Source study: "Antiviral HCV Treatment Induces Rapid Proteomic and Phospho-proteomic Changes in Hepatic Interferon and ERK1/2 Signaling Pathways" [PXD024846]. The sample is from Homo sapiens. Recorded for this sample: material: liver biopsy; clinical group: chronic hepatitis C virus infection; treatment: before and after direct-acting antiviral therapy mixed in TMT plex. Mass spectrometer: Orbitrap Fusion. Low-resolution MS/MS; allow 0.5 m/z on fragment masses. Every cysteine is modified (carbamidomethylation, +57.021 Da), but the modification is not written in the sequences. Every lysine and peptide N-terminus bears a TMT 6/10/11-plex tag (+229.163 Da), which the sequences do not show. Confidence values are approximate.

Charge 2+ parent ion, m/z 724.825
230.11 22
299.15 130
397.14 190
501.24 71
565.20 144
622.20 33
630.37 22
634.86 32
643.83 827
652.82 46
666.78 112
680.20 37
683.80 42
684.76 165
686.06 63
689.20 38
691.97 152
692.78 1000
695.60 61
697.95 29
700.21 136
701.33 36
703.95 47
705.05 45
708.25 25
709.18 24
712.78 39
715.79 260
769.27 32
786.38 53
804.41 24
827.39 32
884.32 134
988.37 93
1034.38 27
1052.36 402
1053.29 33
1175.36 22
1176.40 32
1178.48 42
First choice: S(+79.97)PGAFDM(+15.99)SGVR, 99%
Modified residues: phosphorylation on S1 and oxidation on M7
Chemical formula: C55[13C]4H95N15[15N]O22PS
Calculated mass: 1447.6370 Da
Source protein: Epsin-1 (EPN1, Q9Y6I3)
Location: 435-445
Protein's organism: Homo sapiens
Observed mass: 1447.635 Da
Identified fragments:
565.20  y5
680.20  y6 +D
827.39  y7 +F
1052.36  y10 +PGA
397.14  b1 +S(+79.97)
622.20  b4 +PGA
769.27  b5 +F
884.32  b6 +D
1175.36  b9 +M(+15.99)SG
1034.38  y10-H2O
786.38  b6-H3PO4
1176.40  b10-H3PO4
715.79  parent-H2O^2
1053.29  y10 M+1